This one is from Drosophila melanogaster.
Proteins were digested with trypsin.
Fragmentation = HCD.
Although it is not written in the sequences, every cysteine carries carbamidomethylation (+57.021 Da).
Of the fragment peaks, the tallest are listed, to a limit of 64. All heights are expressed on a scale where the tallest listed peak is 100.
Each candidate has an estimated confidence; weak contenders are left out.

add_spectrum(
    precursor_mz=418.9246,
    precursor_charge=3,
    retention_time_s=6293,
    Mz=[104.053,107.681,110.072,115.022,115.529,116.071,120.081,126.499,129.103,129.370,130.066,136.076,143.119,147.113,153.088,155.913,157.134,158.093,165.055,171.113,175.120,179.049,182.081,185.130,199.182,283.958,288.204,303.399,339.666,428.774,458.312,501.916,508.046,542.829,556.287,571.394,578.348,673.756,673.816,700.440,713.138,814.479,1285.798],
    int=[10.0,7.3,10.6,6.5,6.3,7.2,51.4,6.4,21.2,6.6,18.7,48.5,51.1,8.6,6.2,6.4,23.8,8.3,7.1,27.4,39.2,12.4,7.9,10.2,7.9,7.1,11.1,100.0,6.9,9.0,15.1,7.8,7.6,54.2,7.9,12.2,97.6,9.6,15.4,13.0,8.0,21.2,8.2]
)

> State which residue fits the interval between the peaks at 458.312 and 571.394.
Here the gap is 113.082, a match for leucine or isoleucine (L/I) with its residue mass of 113.084.

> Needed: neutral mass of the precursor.
A neutral mass of 1253.752 Da follows from (m/z − 1.00728) × 3.

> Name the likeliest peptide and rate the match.
VALDRELGLLR
Est. probability: 99%

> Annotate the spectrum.
a2: 143.119
int(AL-CO): 157.134
y1-NH3: 158.093
b2: 171.113
y1: 175.120
int(AL): 185.130
y2: 288.204
y7 2+: 428.774
y4: 458.312
y9 2+: 542.829
y5: 571.394
y10 2+: 578.348
y6: 700.440

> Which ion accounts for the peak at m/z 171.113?
Peak m/z 171.113 -> b2: the first 2 residues (VA), charge 1+.

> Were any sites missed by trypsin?
Count: 1. Location: after R5.